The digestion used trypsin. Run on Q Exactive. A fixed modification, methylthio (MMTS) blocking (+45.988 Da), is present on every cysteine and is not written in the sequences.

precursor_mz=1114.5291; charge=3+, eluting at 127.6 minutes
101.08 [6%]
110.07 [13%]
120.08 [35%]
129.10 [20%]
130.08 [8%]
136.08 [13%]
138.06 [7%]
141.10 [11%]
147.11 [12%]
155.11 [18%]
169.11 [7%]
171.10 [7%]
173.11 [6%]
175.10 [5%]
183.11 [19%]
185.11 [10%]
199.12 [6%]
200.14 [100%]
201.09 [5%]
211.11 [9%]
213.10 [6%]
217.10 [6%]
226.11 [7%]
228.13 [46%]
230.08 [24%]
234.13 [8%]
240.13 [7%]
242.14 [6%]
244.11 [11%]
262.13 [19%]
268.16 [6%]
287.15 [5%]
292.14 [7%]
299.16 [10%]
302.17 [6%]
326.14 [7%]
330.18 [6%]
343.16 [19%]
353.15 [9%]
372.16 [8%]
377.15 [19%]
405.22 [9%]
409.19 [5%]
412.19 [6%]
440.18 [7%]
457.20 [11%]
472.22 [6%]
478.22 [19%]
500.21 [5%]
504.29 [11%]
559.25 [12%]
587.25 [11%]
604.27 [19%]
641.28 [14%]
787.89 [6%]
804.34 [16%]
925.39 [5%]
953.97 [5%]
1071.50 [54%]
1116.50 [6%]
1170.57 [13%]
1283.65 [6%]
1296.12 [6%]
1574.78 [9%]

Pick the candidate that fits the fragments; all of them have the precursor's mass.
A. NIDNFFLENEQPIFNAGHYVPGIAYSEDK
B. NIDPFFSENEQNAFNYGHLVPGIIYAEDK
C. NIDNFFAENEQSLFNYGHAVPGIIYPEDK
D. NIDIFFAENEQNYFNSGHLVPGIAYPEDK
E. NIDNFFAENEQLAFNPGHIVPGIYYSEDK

Candidate E. Matched b and y fragment ions: 8 for A, 3 for B, 6 for C, 4 for D and 15 for E.

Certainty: 99%
Labelled peaks: 200.14 [a2], 1071.50 [y9], 228.13 [b2], 120.08 [imm(F)], 230.08 [int DN], 343.16 [b3], 604.27 [b5], 478.22 [y4], 804.34 [y6], 641.28 [y5], 136.08 [imm(Y)], 1170.57 [y10], 147.11 [y1], 457.20 [b4], 504.29 [int PGHIV], 587.25 [b5-NH3], 1574.78 [y14], 292.14 [int PGH], 440.18 [b4-NH3], 326.14 [b3-NH3], 268.16 [int PGI], 1296.12 [y23(2+)], 1283.65 [y11], 787.89 [y14(2+)], 953.97 [y17(2+)], 409.19 [int NFF]